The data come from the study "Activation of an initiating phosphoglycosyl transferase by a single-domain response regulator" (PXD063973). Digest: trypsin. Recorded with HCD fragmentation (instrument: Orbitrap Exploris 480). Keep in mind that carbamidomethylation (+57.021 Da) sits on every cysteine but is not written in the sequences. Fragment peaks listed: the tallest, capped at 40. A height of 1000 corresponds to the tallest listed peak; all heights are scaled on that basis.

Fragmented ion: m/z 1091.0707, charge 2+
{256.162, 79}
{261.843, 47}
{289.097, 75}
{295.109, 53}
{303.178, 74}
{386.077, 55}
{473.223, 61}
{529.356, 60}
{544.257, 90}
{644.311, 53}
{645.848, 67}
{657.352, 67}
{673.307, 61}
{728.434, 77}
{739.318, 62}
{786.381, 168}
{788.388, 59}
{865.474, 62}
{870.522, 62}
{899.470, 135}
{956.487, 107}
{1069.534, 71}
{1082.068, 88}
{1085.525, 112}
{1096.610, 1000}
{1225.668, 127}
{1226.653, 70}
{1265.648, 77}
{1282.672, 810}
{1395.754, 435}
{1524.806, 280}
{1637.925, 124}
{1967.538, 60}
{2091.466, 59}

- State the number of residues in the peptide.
  It contains 20 residues.

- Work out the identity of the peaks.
  303.178: y2, 529.356: y4, 728.434: y6, 870.522: y8, 1096.610: y10, 1225.668: y11, 1282.672: y12, 1395.754: y13, 1524.806: y14, 256.162: b3, 544.257: b5, 786.381: b7, 899.470: b8, 956.487: b9, 1085.525: b10, 1265.648: y12-NH3, 1082.068: p-H2O²⁺, 289.097: internal CQ

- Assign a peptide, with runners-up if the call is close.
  {"AALCQLELGEPEAAAQLLQR": 0.99}

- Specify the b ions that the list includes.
  b3, b5, b7, b8, b9 and b10.

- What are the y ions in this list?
  y2, y4, y6, y8, y10, y11, y12, y13 and y14.

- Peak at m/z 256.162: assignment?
  m/z 256.162 is due to b3, that is, the first 3 residues (AAL), charge 1+.

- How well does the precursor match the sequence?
  That is an error of +0.4 ppm, since the calculated m/z is 1091.0703.